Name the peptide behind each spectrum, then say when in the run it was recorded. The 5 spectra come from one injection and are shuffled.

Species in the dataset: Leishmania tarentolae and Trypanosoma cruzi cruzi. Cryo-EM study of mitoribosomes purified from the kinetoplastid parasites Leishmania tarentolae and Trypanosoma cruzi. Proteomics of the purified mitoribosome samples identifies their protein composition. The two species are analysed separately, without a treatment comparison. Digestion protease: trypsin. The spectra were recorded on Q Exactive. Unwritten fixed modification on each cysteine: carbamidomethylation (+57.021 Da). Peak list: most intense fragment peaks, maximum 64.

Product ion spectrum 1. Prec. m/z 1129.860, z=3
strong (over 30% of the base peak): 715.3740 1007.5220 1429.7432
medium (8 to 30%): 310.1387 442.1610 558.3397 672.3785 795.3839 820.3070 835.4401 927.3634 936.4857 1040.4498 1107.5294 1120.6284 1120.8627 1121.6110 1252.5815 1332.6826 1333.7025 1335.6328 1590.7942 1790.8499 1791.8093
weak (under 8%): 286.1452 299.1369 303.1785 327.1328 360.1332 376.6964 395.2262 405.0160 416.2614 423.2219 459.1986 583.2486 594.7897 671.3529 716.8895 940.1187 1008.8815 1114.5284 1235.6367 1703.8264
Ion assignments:
| m/z | ion |
|---|---|
| 299.1369 | a2+ |
| 303.1785 | y2+ |
| 310.1387 | int. PPD |
| 327.1328 | b2+ |
| 360.1332 | int. NMN |
| 416.2614 | y3+ |
| 423.2219 | int. PPDI |
| 442.1610 | b3+ |
| 459.1986 | int. VNMN |
| 558.3397 | y5+ |
| 672.3785 | y6+ |
| 715.3740 | y13++ |
| 795.3839 | y14++ |
| 835.4401 | y7+ |
| 927.3634 | b8+ |
| 936.4857 | y8+ |
| 1007.5220 | y9+ |
| 1040.4498 | b9+ |
| 1120.6284 | y10+ |
| 1235.6367 | y11+ |
| 1332.6826 | y12+ |
| 1429.7432 | y13+ |
| 1703.8264 | y15+ |
| 1790.8499 | y16+ |
Top candidate: YYDEAGEVLVNMNVSNCPPDIATYNAALQR
Assignment confidence: almost certain
Could also be: none in contention
Retention time: 134.1 min

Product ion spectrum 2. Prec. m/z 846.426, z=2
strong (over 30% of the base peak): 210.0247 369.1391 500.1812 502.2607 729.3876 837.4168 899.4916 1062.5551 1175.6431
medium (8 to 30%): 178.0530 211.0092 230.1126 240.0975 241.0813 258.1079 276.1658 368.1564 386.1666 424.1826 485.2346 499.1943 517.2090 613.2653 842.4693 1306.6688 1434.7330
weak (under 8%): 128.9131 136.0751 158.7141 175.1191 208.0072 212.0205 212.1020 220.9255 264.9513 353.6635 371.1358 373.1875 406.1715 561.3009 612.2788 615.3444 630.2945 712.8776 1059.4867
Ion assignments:
| m/z | ion |
|---|---|
| 136.0751 | Imm-Y |
| 175.1191 | y1+ |
| 230.1126 | a2+ |
| 240.0975 | b2-H2O+ |
| 241.0813 | b2-NH3+ |
| 258.1079 | b2+ |
| 276.1658 | y2+ |
| 368.1564 | b3-H2O+ |
| 369.1391 | b3-NH3+ |
| 373.1875 | int. QML |
| 386.1666 | b3+ |
| 485.2346 | y4-NH3+ |
| 499.1943 | b4-H2O+ |
| 500.1812 | b4-NH3+ |
| 502.2607 | y4+ |
| 517.2090 | b4+ |
| 612.2788 | b5-H2O+ |
| 613.2653 | b5-NH3+ |
| 615.3444 | y5+ |
| 630.2945 | b5+ |
| 729.3876 | y6+ |
| 837.4168 | p-H2O++ |
| 842.4693 | y7+ |
| 899.4916 | y8+ |
| 1059.4867 | b9-H2O+ |
| 1062.5551 | y9+ |
| 1175.6431 | y10+ |
| 1306.6688 | y11+ |
| 1434.7330 | y12+ |
Top candidate: QEQMLYGINIPETR
Assignment confidence: almost certain
Could also be: none in contention
Retention time: 119.1 min

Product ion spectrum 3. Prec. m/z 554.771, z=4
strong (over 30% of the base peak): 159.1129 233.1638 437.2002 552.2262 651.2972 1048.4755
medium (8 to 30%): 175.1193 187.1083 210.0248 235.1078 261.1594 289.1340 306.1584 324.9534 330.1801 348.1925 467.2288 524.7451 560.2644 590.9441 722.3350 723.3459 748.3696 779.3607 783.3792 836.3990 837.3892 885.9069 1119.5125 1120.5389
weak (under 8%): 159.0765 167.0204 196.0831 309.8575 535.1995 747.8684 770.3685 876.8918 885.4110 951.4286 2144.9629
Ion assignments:
| m/z | ion |
|---|---|
| 159.1129 | int. SV-CO |
| 175.1193 | y1+ |
| 187.1083 | int. SV |
| 233.1638 | a2+ |
| 235.1078 | int. FS |
| 261.1594 | b2+ |
| 289.1340 | y2-NH3+ |
| 306.1584 | y2+ |
| 330.1801 | b3-H2O+ |
| 348.1925 | b3+ |
| 437.2002 | y3+ |
| 535.1995 | y4-NH3+ |
| 552.2262 | y4+ |
| 651.2972 | y5+ |
| 722.3350 | y6+ |
| 747.8684 | b13++ |
| 748.3696 | int. PDHREI |
| 770.3685 | y13-H2O++ |
| 779.3607 | y13++ |
| 783.3792 | b14++ |
| 876.8918 | y15-NH3++ |
| 885.4110 | y15++ |
Top candidate: LFSVPDHREIGQDAVDMMR
Assignment confidence: almost certain
Could also be: none in contention
Retention time: 116.6 min

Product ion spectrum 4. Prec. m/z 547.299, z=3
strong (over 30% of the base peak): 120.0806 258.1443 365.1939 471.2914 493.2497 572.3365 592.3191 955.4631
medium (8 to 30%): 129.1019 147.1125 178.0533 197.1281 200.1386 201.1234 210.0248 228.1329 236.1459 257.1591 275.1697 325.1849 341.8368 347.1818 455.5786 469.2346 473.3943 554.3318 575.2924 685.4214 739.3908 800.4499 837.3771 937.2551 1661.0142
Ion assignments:
| m/z | ion |
|---|---|
| 120.0806 | Imm-F |
| 129.1019 | y1-H2O+ |
| 147.1125 | y1+ |
| 197.1281 | int. PV |
| 200.1386 | a2+ |
| 228.1329 | b2+ |
| 236.1459 | y4++ |
| 257.1591 | y2-H2O+ |
| 258.1443 | y2-NH3+ |
| 275.1697 | y2+ |
| 325.1849 | int. PVQ |
| 347.1818 | b3-H2O+ |
| 365.1939 | b3+ |
| 469.2346 | b9-H2O++ |
| 471.2914 | y4+ |
| 493.2497 | b5+ |
| 554.3318 | y5-H2O+ |
| 572.3365 | y5+ |
| 575.2924 | b6-NH3+ |
| 592.3191 | b6+ |
| 685.4214 | y6+ |
| 739.3908 | b7+ |
| 800.4499 | y7+ |
| 955.4631 | b9+ |
Top candidate: NLHGAVFTDLTPVQK
Assignment confidence: almost certain
Could also be: none in contention
Retention time: 93.3 min

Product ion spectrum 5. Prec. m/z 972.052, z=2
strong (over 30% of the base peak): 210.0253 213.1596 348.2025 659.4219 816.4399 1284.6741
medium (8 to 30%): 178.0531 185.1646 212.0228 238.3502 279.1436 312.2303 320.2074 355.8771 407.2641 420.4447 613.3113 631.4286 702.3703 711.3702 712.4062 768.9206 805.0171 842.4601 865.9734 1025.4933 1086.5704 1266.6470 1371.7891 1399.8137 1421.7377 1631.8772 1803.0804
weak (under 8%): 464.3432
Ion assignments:
| m/z | ion |
|---|---|
| 185.1646 | a2+ |
| 213.1596 | b2+ |
| 312.2303 | b3+ |
| 348.2025 | int. PIH |
| 407.2641 | y3+ |
| 631.4286 | a6+ |
| 659.4219 | b6+ |
| 702.3703 | y12-H2O++ |
| 711.3702 | y12++ |
| 712.4062 | y6+ |
| 768.9206 | b14++ |
| 816.4399 | y14++ |
| 842.4601 | b15++ |
| 865.9734 | y15++ |
| 1086.5704 | y9+ |
| 1266.6470 | y11-H2O+ |
| 1284.6741 | y11+ |
| 1421.7377 | y12+ |
| 1631.8772 | y14+ |
Top candidate: VIVPIHPTPNYPAHFIK
Assignment confidence: almost certain
Could also be: none in contention
Retention time: 99.0 min